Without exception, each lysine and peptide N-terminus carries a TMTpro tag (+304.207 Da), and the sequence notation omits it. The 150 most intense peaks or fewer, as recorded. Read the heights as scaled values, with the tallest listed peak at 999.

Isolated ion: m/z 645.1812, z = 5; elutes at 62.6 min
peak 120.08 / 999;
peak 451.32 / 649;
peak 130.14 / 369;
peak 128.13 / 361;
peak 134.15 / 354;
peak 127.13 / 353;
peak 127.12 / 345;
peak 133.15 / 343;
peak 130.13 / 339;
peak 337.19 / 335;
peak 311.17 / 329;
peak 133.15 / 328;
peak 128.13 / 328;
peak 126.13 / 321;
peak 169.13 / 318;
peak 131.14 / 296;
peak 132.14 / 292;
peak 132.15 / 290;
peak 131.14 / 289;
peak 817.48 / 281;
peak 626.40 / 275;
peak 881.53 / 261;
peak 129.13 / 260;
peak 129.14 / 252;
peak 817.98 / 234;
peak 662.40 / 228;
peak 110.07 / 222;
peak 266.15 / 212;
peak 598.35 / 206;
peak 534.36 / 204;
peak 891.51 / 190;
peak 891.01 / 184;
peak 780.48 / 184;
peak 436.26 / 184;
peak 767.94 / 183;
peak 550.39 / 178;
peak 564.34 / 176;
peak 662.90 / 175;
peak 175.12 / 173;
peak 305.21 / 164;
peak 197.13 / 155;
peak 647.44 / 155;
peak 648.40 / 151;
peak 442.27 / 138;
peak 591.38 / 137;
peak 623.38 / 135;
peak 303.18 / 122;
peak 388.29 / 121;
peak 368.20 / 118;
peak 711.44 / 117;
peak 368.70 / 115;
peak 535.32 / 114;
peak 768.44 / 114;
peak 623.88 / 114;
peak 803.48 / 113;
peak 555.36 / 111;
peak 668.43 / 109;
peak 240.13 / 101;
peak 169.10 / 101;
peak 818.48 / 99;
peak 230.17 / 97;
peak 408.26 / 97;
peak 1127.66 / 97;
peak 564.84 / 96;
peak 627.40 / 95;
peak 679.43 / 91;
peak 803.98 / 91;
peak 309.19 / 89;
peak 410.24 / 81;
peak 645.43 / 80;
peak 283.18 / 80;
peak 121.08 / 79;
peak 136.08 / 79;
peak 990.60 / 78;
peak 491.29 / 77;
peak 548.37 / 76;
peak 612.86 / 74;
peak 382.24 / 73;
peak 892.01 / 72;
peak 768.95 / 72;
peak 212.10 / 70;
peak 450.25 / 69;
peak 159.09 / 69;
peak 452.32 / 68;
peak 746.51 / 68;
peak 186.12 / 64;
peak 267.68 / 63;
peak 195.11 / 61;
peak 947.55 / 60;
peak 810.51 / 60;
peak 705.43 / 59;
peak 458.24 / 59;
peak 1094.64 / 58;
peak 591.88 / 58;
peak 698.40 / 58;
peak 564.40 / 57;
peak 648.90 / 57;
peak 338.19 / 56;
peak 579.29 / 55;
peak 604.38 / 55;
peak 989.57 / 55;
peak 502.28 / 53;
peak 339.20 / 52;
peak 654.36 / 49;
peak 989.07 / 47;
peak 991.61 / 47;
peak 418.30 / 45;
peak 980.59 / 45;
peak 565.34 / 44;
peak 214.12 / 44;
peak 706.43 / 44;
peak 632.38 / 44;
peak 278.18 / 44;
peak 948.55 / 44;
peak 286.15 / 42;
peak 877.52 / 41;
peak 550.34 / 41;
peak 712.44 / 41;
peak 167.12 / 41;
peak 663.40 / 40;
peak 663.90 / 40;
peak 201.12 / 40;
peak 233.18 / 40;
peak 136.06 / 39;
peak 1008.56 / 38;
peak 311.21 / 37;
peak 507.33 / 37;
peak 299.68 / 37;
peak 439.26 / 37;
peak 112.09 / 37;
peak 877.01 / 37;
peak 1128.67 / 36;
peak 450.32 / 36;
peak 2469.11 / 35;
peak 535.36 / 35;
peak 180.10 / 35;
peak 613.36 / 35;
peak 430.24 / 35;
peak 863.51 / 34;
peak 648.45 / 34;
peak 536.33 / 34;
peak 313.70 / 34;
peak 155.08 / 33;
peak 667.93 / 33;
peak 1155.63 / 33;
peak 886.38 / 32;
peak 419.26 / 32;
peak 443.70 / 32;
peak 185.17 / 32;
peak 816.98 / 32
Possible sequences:
1. HLAPPGLHPVPGGVFPVPPAAVVLM[Oxidation]K - firm
Mods: oxidation on M25
Molecular formula: C141[13C]14H247N33[15N]4O34S
Precursor error: -3.5 ppm
Bonds covered: 16 of 25
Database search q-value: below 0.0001
Protein match: Cleavage stimulation factor subunit 3 (CSTF3, Q12996)
Residues: 596-621
Organism: Homo sapiens
Neutral mass: 3220.870 Da
Marked peaks:
H immonium: 110.07
F immonium: 120.08
F immonium isotope: 121.08
tag reporter: 126.13
tag reporter: 127.12
tag reporter: 127.13
tag reporter: 128.13
tag reporter: 128.13
tag reporter: 129.13
tag reporter: 129.14
tag reporter: 130.13
tag reporter: 130.14
tag reporter: 131.14
tag reporter: 131.14
tag reporter: 132.14
tag reporter: 132.15
tag reporter: 133.15
tag reporter: 133.15
tag reporter: 134.15
internal PGG: 212.10
internal GGV: 214.12
internal PAA: 240.13
internal APP: 266.15
y_2-CH4SO++: 267.68
b_2++: 278.18
y_2++: 299.68
cleaved tag: 305.21
internal VPGG: 311.17
b_3++: 313.70
internal PPAA: 337.19
internal PPAA isotope: 338.19
internal PAAV: 339.20
internal PPAAV: 436.26
b_6++: 439.26
b_1: 442.27
y_1: 451.32
y_1 isotope: 452.32
internal PGGVF: 458.24
internal PPGLH: 502.28
y_2-CH4SO: 534.36
internal PPAAVV: 535.32
y_2-CH4SO isotope: 535.36
internal PPAAVV isotope: 536.33
b_2: 555.36
b_8++: 564.34
b_8++ isotope: 564.84
b_8++ 2nd isotope: 565.34
y_9-CH4SO++: 591.38
y_9-CH4SO++ isotope: 591.88
y_2: 598.35
b_9++: 612.86
b_9++ isotope: 613.36
y_9++: 623.38
y_9++ isotope: 623.88
b_3: 626.40
b_3 isotope: 627.40
parent-CH4SO^5: 632.38
y_3-CH4SO: 647.44
y_3-CH4SO isotope: 648.45
b_10++: 662.40
b_10++ isotope: 662.90
b_10++ 2nd isotope: 663.40
b_10++ 3rd isotope: 663.90
y_3: 711.44
y_3 isotope: 712.44
y_4-CH4SO: 746.51
b_13++: 767.94
b_13++ isotope: 768.44
b_13++ 2nd isotope: 768.95
y_4: 810.51
b_14++: 817.48
b_14++ isotope: 817.98
b_14++ 2nd isotope: 818.48
b_15++: 891.01
b_15++ isotope: 891.51
b_15++ 2nd isotope: 892.01
b_17++: 989.07
b_17++ isotope: 989.57
b_7: 990.60
b_7 isotope: 991.61
b_8: 1127.66
b_8 isotope: 1128.67

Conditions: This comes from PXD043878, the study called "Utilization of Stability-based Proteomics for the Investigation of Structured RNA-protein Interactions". The sample was obtained from Homo sapiens. Sample conditions: strain: LNCaP; material: nuclear lysate. Digestion enzyme: trypsin. Recorded with HCD fragmentation (instrument: Orbitrap Exploris 480).